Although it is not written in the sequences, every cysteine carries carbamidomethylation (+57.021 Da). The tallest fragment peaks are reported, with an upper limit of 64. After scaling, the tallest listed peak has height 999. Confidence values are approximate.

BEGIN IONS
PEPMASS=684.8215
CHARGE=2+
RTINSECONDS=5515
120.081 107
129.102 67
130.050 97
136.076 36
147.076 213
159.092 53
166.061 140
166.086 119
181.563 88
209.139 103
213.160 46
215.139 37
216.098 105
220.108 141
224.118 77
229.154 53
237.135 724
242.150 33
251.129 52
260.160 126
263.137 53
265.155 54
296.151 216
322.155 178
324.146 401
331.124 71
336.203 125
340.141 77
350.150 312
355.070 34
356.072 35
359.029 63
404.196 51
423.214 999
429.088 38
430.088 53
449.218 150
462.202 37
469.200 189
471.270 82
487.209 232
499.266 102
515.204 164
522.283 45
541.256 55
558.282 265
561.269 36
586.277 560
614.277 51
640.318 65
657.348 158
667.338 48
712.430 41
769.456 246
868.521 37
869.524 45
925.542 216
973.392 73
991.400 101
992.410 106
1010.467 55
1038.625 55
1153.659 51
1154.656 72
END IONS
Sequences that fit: {"LTCSVEDGELVF": "90%"}
Formula: C59H93N13O22S
Intensity explained: 8%
Bonds covered: 6 of 11
Protein: Phytanoyl-CoA hydroxylase-interacting protein (PHYHIP, Q92561)
Species: Homo sapiens
Observed mass: 1367.628 Da
Fragment ions: F immonium 120.081, y1 166.086, b2 215.139, y2 265.155, b4 462.202, b5 561.269, b9-H2O 973.392, b9 991.400, b9 13C 992.410

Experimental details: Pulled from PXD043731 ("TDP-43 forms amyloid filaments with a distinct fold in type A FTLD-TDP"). The sample derives from Homo sapiens. Protease: chymotrypsin. MS2 spectra: HCD, acquired on Orbitrap Eclipse.